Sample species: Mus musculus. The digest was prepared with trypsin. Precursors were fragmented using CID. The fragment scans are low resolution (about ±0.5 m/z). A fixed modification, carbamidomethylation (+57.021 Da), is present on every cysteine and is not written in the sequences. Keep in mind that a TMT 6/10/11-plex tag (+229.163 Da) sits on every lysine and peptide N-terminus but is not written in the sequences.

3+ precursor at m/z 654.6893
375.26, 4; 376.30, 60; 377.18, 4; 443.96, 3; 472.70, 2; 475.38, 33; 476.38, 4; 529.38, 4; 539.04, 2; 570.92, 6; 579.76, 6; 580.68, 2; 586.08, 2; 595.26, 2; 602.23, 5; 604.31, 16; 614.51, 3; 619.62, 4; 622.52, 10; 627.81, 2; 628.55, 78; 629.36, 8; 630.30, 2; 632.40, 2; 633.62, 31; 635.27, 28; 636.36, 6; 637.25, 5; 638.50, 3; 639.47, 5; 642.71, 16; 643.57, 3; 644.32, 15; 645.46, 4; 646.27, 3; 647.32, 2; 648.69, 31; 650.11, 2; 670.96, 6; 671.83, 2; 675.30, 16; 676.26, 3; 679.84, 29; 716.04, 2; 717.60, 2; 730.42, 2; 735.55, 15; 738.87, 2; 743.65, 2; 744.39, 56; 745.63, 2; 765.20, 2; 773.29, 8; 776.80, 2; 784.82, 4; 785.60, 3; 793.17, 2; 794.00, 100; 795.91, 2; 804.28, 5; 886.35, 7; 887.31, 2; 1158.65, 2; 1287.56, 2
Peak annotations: 376.30: y1; 475.38: y2; 604.31: y3; 675.30: y4; 804.28: y5; 595.26: y9^2+; 773.29: b5; 886.35: b6; 529.38: b8^2+; 579.76: b9^2+; 1287.56: b10; 644.32: b10^2+; 744.39: b12^2+; 794.00: b13^2+; 635.27: b10-H2O^2+; 735.55: b12-H2O^2+; 784.82: b13-H2O^2+; 648.69: precursor-H2O^3+; 377.18: y1 iso1; 476.38: y2 iso1; 676.26: y4 iso1; 887.31: b6 iso1
Leading candidate: NQDSVINGTEAEVK
ID confidence: very high
PTMs: only the fixed ones
Chemical formula: C77[13C]8H142N20[15N]2O30
Error: -0.5 ppm
Explained intensity: 61%
Backbone bonds with an ion: 8 of 13
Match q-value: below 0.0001
Source protein: Striatin (Strn, O55106)
Observed mass: 1961.046 Da